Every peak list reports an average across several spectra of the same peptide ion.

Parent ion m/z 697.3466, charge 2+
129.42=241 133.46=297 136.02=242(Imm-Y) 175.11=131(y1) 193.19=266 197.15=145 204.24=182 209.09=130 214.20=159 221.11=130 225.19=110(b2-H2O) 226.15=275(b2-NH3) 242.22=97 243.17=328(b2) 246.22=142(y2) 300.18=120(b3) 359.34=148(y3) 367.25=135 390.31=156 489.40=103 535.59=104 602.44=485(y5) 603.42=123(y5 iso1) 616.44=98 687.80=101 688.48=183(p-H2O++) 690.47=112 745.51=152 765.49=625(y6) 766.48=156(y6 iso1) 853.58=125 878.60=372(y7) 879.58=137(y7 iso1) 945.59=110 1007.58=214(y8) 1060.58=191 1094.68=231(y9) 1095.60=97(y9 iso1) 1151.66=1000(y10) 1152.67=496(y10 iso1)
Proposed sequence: NQGSELYGWLAR (0.99)
Modified residues: none | Elemental formula: C62H92N18O19 | Calculated monoisotopic mass: 1392.6786 Da | Explained intensity: 65% | Cleavages seen: 9 of 11 | Residues the ladder does not order: N1-Q2, G8-W9

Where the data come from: The biological material was derived from Zea mays. Fragment ions were generated by HCD. Low-resolution MS/MS; allow 0.5 m/z on fragment masses.